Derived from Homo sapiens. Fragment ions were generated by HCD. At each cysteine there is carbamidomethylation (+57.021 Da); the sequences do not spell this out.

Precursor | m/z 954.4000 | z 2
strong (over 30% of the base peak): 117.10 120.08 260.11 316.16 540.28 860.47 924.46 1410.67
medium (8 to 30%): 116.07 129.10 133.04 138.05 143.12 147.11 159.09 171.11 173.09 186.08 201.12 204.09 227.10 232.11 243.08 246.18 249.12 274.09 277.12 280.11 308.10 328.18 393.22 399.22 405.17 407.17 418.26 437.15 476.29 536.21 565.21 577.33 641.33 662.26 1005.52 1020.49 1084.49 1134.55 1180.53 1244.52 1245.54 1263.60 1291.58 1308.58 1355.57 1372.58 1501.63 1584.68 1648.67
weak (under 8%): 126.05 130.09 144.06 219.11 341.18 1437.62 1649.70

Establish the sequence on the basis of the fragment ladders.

A neutral mass of 1906.785 Da follows from the precursor at m/z 954.4000 with charge 2+.

Starting from water plus a proton (19.018), the y series reads from the C-terminus:
y1 147.11: +128.09 = K
y2 246.18: +99.07 = V
y3 393.22: +147.04 = M(+15.99)
y4 540.28: +147.06 = F
y5 641.33: +101.05 = T
y7 924.46: +283.13 = a gap that fits P + W (order open)
y8 1084.49: +160.03 = C(+57.02)
y9 1244.52: +160.03 = C(+57.02)
y10 1372.58: +128.06 = Q
y11 1501.63: +129.05 = E
Subtracting the last y ion from MH+: 406.16 = a stretch that the mass alone does not identify

b ions read from the N-terminal end; the starting point is a proton (1.007):
b2 260.11: +259.10 = a gap that fits C(+57.02) + V, or M + Q (order open)
b3 407.17: +147.06 = F
b4 536.21: +129.04 = E

Reading, N- to C-terminus: [259.10 Da]FEQCC[283.13 Da]TFM(ox)VK (unresolved stretches are given as masses).

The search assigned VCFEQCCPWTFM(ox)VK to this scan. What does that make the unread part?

The gap of 259.10 is VC(cam), calculated 259.099.
The gap of 283.13 is PW, calculated 283.132.
The whole peptide comes to 1906.787 Da, against 1906.785 measured.

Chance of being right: 0.99
Fragment ions:
imm. F 120.08
y1-H2O 129.10
y1-NH3 130.09
imm. C(cam) 133.04
y1 147.11
imm. W 159.09
a2 232.11
y2 246.18
internal-TF 249.12
b2 260.11
internal-FE 277.12
internal-CF-CO 280.11
internal-CF 308.10
y3 393.22
internal-FEQ 405.17
b3 407.17
internal-CFE 437.15
y4-CH4SO 476.29
b4 536.21
y4 540.28
internal-CFEQ 565.21
y5-CH4SO 577.33
y5 641.33
y7-CH4SO 860.47
y7 924.46
y8-CH4SO 1020.49
y8 1084.49
y9-CH4SO 1180.53
y9 1244.52
y10-CH4SO 1308.58
y10-NH3 1355.57
y10 1372.58
y11-CH4SO 1437.62
y11 1501.63
y12 1648.67